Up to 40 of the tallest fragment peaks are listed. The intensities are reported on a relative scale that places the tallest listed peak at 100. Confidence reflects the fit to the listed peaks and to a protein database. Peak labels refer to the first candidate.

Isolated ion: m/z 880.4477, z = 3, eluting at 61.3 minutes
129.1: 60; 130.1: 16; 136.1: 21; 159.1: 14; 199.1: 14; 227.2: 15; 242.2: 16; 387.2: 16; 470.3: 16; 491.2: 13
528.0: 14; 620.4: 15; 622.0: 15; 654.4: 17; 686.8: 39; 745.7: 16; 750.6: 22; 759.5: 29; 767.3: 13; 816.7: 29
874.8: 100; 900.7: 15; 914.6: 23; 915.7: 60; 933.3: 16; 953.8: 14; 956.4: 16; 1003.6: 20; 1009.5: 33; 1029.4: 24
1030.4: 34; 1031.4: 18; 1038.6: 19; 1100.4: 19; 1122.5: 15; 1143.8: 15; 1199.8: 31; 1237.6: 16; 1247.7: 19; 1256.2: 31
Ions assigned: 491.2 y4, 620.4 y5 +E, 1009.5 y8 +MEE, 1122.5 y9 +L, 1199.8 y20^2, 1256.2 y21^2 +L, 242.2 b2 +KL, 528.0 b9^2, 759.5 b13^2, 129.1 y1-H2O, 750.6 b13-H2O^2, 874.8 prec-H2O^3
ID: KLLEDRVAEFTTNLMEEEEKSK
Conf.: strong, 90%
Modifications: none
Formula: C113H187N29O41S
Error: +2.0 ppm
Intensity explained: 40%
Backbone bonds with an ion: 7 of 21
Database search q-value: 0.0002
Protein: Myosin-9 (Myh9, Q8VDD5)
Residues: 995-1016
Taxon: Mus musculus
Neutral mass: 2638.321 Da

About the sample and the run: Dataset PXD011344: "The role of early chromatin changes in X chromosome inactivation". The sample originates from Mus musculus. Conditions of this sample: strain: TX1072 female embryonic stem cell line or derived clone; material: embryonic stem cell nuclear extract; extract: anti-FLAG immunoprecipitation, on-bead digest. Peptides were produced with trypsin as the protease. These are HCD spectra acquired on Orbitrap Fusion. Expect fragment mass errors of up to 0.5 m/z.